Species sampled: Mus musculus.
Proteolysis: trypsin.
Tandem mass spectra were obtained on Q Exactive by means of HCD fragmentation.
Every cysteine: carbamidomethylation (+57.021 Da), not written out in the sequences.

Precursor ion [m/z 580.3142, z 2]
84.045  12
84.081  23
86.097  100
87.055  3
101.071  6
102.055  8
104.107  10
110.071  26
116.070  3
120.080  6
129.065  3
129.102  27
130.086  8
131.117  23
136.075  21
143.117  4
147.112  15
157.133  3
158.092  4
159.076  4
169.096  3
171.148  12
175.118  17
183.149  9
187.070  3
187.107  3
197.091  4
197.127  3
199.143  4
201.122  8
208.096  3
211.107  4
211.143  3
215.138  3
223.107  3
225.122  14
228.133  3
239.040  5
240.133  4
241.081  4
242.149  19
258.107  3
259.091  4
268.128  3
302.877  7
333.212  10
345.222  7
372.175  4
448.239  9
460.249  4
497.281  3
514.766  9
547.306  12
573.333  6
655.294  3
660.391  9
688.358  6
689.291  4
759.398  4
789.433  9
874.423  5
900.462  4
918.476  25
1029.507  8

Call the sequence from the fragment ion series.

Since the precursor at m/z 580.3142 has charge 2+, its neutral mass is 1158.614 Da.

Here is the y series, read from the C-terminus and starting from water plus a proton (19.018):
y1 147.112: +128.094 = K
y3 333.212: +186.100 = possibly S + V (order not shown)
y4 448.239: +115.027 = a mass that would fit D
y5 547.306: +99.067 = V
y6 660.391: +113.085 = L/I
y7 789.433: +129.042 = E
y8 918.476: +129.043 = E
What is left from the last y ion to MH+: 241.15 = possibly L/I + Q (order not shown)

That gives <241.15>EELV<115.027><186.100>K; these steps do not settle the rest. Read L as L or I.

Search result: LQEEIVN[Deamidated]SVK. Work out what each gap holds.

LQ weighs 241.143, for the gap of 241.15.
N[Deamidated] weighs 115.027, for the gap of 115.027.
SV weighs 186.100, for the gap of 186.100.
Peptide mass: 1158.613 Da (calculated).

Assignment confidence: very strong
Peak annotations:
m/z 84.045: Imm-E-H2O
m/z 84.081: Imm-K-NH3
m/z 86.097: Imm-L/I
m/z 101.071: Imm-Q
m/z 102.055: Imm-E
m/z 129.102: y1-H2O
m/z 130.086: y1-NH3
m/z 147.112: y1
m/z 169.096: internal SV-H2O
m/z 187.107: internal SV
m/z 225.122: b2-NH3
m/z 241.081: internal EE-H2O
m/z 242.149: b2
m/z 258.107: internal QE
m/z 259.091: internal EE
m/z 333.212: y3
m/z 372.175: internal EEI
m/z 448.239: y4
m/z 514.766: y9-H2O 2+
m/z 547.306: y5
m/z 660.391: y6
m/z 789.433: y7
m/z 900.462: y8-H2O
m/z 918.476: y8
m/z 1029.507: y9-NH3